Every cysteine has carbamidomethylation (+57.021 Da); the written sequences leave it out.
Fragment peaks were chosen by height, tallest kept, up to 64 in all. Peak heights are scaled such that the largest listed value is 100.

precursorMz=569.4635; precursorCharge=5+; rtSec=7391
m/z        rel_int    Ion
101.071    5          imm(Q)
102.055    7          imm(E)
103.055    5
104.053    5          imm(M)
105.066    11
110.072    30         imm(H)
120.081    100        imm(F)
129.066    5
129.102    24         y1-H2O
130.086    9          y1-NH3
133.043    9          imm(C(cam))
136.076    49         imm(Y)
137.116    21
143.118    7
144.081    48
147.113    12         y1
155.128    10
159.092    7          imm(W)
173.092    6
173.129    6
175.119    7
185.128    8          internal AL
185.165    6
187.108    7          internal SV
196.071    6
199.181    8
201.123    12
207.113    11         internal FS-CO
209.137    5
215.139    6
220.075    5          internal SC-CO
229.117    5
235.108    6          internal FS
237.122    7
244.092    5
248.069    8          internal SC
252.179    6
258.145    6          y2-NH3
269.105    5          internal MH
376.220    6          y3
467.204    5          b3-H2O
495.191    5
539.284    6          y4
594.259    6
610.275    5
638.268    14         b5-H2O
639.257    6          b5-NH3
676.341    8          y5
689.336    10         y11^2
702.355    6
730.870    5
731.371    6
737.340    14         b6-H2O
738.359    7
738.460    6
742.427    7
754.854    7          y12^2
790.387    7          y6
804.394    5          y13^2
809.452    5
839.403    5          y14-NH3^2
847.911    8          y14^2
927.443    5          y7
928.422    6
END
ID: (ac)-WQQGNVFSCSVMHEALHNHYTQK [0.90]
Modified residues: acetylation on the N-terminus
Calculated mass: 2842.2704 Da
Error: +3.8 ppm
Matched intensity: 62%
Bond coverage: 10 of 22

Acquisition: The analysed material came from Homo sapiens. Sample details: material: breast tumour tissue (FFPE) spiked with super-SILAC mix. Protein cleavage by trypsin. The peptide ions were fragmented by HCD.